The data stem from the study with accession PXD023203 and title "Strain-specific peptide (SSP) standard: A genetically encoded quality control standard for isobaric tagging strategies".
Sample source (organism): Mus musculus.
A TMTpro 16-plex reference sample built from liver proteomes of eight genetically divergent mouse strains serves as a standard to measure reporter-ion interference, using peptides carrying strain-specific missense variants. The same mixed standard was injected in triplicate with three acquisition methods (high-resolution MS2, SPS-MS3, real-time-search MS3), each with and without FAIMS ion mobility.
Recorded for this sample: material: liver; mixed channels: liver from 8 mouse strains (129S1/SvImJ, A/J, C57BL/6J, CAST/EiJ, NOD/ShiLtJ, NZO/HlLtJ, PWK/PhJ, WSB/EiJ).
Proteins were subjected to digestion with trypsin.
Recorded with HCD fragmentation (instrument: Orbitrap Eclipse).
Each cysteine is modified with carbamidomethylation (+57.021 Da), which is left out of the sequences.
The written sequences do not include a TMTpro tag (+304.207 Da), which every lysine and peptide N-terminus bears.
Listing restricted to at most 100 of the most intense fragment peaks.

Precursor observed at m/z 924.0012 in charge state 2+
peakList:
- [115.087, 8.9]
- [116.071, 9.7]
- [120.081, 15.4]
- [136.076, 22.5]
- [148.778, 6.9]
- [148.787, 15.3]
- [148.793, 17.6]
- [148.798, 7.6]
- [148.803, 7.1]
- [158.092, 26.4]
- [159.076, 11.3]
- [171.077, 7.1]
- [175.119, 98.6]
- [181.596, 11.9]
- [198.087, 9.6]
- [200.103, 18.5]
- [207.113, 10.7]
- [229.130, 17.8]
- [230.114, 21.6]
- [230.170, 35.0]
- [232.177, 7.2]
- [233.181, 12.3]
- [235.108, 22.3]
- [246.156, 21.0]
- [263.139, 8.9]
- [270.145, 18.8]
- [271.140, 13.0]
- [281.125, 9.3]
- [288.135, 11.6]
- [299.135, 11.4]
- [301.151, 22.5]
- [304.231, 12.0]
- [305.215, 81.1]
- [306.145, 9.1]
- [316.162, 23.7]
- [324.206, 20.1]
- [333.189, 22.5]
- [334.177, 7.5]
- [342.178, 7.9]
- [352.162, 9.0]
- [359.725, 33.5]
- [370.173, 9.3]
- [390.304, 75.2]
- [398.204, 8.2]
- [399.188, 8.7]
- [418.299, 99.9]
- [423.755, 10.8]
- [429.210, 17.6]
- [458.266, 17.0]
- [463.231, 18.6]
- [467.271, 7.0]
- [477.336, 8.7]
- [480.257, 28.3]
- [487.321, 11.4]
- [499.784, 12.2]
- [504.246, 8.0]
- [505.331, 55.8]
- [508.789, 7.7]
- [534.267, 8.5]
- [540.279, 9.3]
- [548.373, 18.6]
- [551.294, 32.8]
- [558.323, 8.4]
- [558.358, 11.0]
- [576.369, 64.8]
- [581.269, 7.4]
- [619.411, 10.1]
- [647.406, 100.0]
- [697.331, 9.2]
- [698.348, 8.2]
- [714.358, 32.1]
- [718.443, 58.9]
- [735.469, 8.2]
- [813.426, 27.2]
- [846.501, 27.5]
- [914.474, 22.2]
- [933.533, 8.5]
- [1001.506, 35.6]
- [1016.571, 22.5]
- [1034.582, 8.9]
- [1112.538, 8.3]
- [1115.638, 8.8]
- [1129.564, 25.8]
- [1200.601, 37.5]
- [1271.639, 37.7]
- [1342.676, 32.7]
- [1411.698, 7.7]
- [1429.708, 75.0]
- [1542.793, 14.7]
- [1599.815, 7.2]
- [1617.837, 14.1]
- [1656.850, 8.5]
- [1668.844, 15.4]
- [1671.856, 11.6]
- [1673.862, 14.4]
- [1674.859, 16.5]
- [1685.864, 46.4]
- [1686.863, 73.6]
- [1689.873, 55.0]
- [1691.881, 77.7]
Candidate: LSAAAQSTVYAFSAR (prob. 99%)
Modifications: only the fixed ones
Error: -1.7 ppm
Matched intensity: 66%
Bond coverage: 14 of 14
Taxon: Mus musculus
Order not shown by the fragments: none
Explained peaks:
- 120.081: imm F
- 136.076: imm Y
- 158.092: y_1-NH3
- 159.076: SA internal
- 175.119: y_1
- 200.103: AQ internal
- 207.113: YA-CO internal
- 229.130: y_2-NH3
- 230.114: SAA internal
- 235.108: YA internal
- 246.156: y_2
- 263.139: VY internal
- 271.140: AAQ internal
- 288.135: AFS-H2O internal
- 301.151: SAAA internal
- 305.215: cleaved tag
- 306.145: AFS internal
- 316.162: y_3-NH3
- 333.189: y_3
- 334.177: VYA internal
- 342.178: AAAQ internal
- 390.304: a_1
- 418.299: b_1
- 463.231: y_4-NH3
- 477.336: a_2
- 480.257: y_4
- 487.321: b_2-H2O
- 505.331: b_2
- 534.267: y_5-NH3
- 548.373: a_3
- 551.294: y_5
- 558.358: b_3-H2O
- 576.369: b_3
- 619.411: a_4
- 647.406: b_4
- 697.331: y_6-NH3
- 714.358: y_6
- 718.443: b_5
- 813.426: y_7
- 846.501: b_6
- 914.474: y_8
- 933.533: b_7
- 1001.506: y_9
- 1016.571: b_8-H2O
- 1034.582: b_8
- 1112.538: y_10-NH3
- 1115.638: b_9-H2O
- 1129.564: y_10
- 1200.601: y_11
- 1271.639: y_12
- 1342.676: y_13
- 1411.698: y_14-H2O
- 1429.708: y_14